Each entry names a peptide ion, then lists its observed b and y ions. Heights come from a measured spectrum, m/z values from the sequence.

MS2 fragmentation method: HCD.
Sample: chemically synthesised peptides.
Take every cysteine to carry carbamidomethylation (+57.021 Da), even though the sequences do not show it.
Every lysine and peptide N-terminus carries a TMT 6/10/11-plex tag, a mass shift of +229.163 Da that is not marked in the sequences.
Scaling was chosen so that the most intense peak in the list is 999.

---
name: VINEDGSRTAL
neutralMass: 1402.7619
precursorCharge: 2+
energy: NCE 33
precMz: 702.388
peak_mz: [132.102, 203.139, 304.187, 329.239, 442.323, 460.288, 547.320, 550.799, 556.366, 601.322, 604.341, 636.841, 685.408, 719.368, 800.435, 848.411, 857.457, 944.489, 962.454, 1075.538]
RelativeIntensity: [20, 30, 20, 330, 150, 10, 10, 180, 70, 80, 999, 130, 180, 180, 659, 30, 30, 20, 100, 200]
annotation: ["y1", "y2", "y3", "b1", "b2", "y4", "y5", "b8++", "b3", "b9++", "y6", "b10++", "b4", "y7", "b5", "y8", "b6", "b7", "y9", "y10"]

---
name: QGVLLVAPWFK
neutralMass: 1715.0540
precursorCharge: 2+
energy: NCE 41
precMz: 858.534
peak_mz: [358.229, 376.276, 415.250, 514.319, 523.344, 627.403, 709.423, 740.487, 806.476, 839.555, 877.513, 910.592, 976.582, 1089.666, 1202.750]
RelativeIntensity: [480, 569, 709, 999, 500, 979, 120, 709, 619, 300, 210, 140, 50, 30, 20]
annotation: ["b1", "y1", "b2", "b3", "y2", "b4", "y3", "b5", "y4", "b6", "y5", "b7", "y6", "y7", "y8"]

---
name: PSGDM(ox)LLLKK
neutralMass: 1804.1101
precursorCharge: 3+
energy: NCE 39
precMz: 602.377
peak_mz: [367.270, 376.276, 414.255, 423.812, 471.276, 480.355, 536.897, 586.303, 610.414, 715.428, 733.339, 733.534, 739.954, 846.423, 846.618, 959.507, 959.702, 1072.786]
RelativeIntensity: [129, 823, 176, 341, 82, 341, 270, 999, 141, 129, 106, 306, 35, 71, 247, 47, 106, 47]
annotation: ["y2++", "y1", "b2", "y3++", "b3", "y4++", "y5++", "b4", "y6++", "b9++", "b5", "y2", "y9++", "b6", "y3", "b7", "y4", "y5"]

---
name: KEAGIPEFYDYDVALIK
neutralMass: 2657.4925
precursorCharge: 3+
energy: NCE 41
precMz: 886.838
peak_mz: [358.739, 376.276, 394.258, 422.768, 479.310, 489.360, 527.837, 587.428, 592.358, 602.444, 665.892, 673.481, 716.471, 772.549, 787.508, 804.937, 844.529, 887.576, 943.982, 957.613, 1050.640, 1165.667, 1183.709]
RelativeIntensity: [180, 969, 210, 999, 719, 619, 110, 190, 749, 440, 220, 519, 180, 190, 210, 250, 799, 120, 100, 430, 60, 30, 70]
annotation: ["b2++", "y1", "b3++", "b4++", "b5++", "y2", "b6++", "b1", "b7++", "y3", "b8++", "y4", "b2", "y5", "b3", "b10++", "b4", "y6", "b12++", "b5", "y7", "y8", "b7"]

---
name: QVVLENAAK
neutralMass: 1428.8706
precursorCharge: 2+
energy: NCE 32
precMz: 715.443
peak_mz: [358.229, 376.276, 447.313, 457.297, 518.350, 556.366, 632.393, 669.450, 761.435, 798.492, 874.520, 912.535, 973.588, 983.572, 1054.609, 1072.656]
RelativeIntensity: [999, 819, 330, 979, 310, 779, 470, 460, 490, 390, 659, 200, 569, 250, 240, 470]
annotation: ["b1", "y1", "y2", "b2", "y3", "b3", "y4", "b4", "y5", "b5", "y6", "b6", "y7", "b7", "b8", "y8"]

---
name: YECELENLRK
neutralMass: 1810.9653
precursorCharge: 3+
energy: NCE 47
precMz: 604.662
peak_mz: [266.692, 323.234, 376.276, 380.256, 393.234, 501.319, 522.276, 565.840, 645.856, 682.307, 710.377, 759.504, 811.349, 888.546, 924.433, 1001.630, 1053.476, 1167.519]
RelativeIntensity: [40, 80, 999, 90, 370, 60, 569, 40, 80, 340, 70, 50, 689, 40, 150, 50, 90, 60]
annotation: ["y2++", "y3++", "y1", "y4++", "b1", "y6++", "b2", "y7++", "y8++", "b3", "y9++", "y4", "b4", "y5", "b5", "y6", "b6", "b7"]

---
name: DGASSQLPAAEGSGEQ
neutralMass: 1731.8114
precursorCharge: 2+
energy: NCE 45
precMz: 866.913
peak_mz: [147.076, 276.119, 333.140, 345.197, 402.219, 420.173, 473.256, 477.194, 560.288, 647.320, 775.378, 888.462, 985.515, 1056.552, 1127.589]
RelativeIntensity: [699, 40, 20, 589, 210, 20, 370, 20, 420, 490, 999, 330, 30, 40, 10]
annotation: ["y1", "y2", "y3", "b1", "b2", "y4", "b3", "y5", "b4", "b5", "b6", "b7", "b8", "b9", "b10"]

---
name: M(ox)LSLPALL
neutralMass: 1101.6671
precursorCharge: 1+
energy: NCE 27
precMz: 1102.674
peak_mz: [377.206, 413.276, 490.290, 526.360, 577.322, 690.406, 787.459, 858.496, 971.580]
RelativeIntensity: [80, 60, 110, 20, 240, 999, 20, 140, 250]
annotation: ["b1", "y4", "b2", "y5", "b3", "b4", "b5", "b6", "b7"]

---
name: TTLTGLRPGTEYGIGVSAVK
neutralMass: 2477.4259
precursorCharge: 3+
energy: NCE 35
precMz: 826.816
peak_mz: [317.210, 331.218, 376.276, 432.266, 475.344, 486.806, 545.350, 546.381, 633.413, 646.397, 678.888, 703.419, 732.482, 753.922, 760.420, 788.930, 789.503, 816.503, 831.972, 845.472, 873.983, 902.587, 917.025, 923.517, 959.609, 967.033, 967.549, 972.604, 1002.552, 1024.091, 1052.086, 1074.615, 1122.672, 1251.715, 1352.762, 1356.768, 1506.837, 1576.853]
RelativeIntensity: [30, 270, 999, 180, 300, 270, 120, 290, 509, 150, 220, 200, 110, 70, 80, 190, 480, 210, 120, 150, 390, 60, 100, 290, 200, 310, 320, 100, 270, 110, 200, 260, 160, 60, 50, 50, 170, 50]
annotation: ["y4++", "b1", "y1", "b2", "y2", "b7++", "b3", "y3", "y4", "b4", "b11++", "b5", "y5", "y13++", "b12++", "b13++", "y6", "b6", "y14++", "b14++", "b15++", "y7", "y16++", "b16++", "y8", "b17++", "y17++", "b7", "b18++", "y18++", "b19++", "y19++", "y9", "y10", "y11", "b11", "y13", "b13"]

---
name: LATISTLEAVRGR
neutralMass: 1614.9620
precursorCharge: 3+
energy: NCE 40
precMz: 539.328
peak_mz: [175.119, 194.624, 232.140, 279.677, 343.254, 344.198, 400.741, 414.291, 451.264, 494.780, 515.339, 558.347, 601.846, 637.365, 687.390, 715.455, 721.432, 816.503, 901.521, 988.553]
RelativeIntensity: [210, 37, 247, 345, 259, 37, 86, 370, 49, 74, 999, 160, 37, 74, 160, 185, 37, 136, 37, 74]
annotation: ["y1", "y3++", "y2", "y5++", "b1", "y6++", "y7++", "b2", "y8++", "y9++", "b3", "y5", "y11++", "y12++", "y6", "b5", "b12++", "b6", "y8", "y9"]

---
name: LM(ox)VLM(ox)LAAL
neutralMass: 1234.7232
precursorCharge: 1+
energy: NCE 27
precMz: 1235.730
peak_mz: [343.254, 490.290, 534.296, 589.358, 702.442, 849.478, 893.483, 962.562, 1033.599, 1104.636]
RelativeIntensity: [156, 229, 31, 406, 687, 541, 42, 759, 999, 916]
annotation: ["b1", "b2", "y5", "b3", "b4", "b5", "y8", "b6", "b7", "b8"]

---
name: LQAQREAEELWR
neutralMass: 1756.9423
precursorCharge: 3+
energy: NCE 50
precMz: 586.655
peak_mz: [175.119, 343.254, 361.198, 413.758, 471.313, 474.282, 478.280, 513.798, 542.350, 578.320, 603.325, 642.841, 670.409, 732.367, 803.405, 932.447, 1155.632, 1216.607, 1284.675]
RelativeIntensity: [999, 769, 170, 90, 889, 240, 80, 50, 300, 150, 160, 40, 170, 80, 160, 100, 20, 10, 10]
annotation: ["y1", "b1", "y2", "b5++", "b2", "y3", "b6++", "b7++", "b3", "b8++", "y4", "b9++", "b4", "y5", "y6", "y7", "b8", "y9", "b9"]